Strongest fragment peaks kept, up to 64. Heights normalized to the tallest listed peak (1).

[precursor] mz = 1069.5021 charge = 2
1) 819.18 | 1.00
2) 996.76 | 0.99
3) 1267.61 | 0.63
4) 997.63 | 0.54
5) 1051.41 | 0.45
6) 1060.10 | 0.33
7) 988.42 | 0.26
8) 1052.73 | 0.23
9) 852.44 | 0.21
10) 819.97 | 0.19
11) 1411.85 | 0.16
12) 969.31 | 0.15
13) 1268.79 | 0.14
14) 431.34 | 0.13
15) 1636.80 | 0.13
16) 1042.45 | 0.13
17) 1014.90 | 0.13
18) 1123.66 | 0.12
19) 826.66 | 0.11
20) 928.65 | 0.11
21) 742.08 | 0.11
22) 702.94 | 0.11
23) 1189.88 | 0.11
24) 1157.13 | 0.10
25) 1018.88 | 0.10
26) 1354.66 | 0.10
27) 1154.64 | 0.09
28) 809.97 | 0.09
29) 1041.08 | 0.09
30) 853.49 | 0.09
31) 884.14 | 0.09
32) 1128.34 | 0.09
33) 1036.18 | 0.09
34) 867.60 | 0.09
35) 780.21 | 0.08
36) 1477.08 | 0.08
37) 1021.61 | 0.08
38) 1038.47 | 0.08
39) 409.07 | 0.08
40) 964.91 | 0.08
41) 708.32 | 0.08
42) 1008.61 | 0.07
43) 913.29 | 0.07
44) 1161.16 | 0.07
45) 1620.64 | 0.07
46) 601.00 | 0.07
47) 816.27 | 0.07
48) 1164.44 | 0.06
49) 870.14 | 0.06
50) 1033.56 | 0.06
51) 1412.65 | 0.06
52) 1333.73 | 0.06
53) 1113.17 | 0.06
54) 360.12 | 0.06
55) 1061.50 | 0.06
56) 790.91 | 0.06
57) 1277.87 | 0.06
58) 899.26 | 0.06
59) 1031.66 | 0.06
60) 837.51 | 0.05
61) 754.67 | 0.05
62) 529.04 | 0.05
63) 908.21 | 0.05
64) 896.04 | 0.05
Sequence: no confident match

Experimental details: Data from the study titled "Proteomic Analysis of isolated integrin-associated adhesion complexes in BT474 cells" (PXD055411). Species of origin: Homo sapiens. The measurements were made on LTQ FT. The fragment scans are low resolution (about ±0.5 m/z).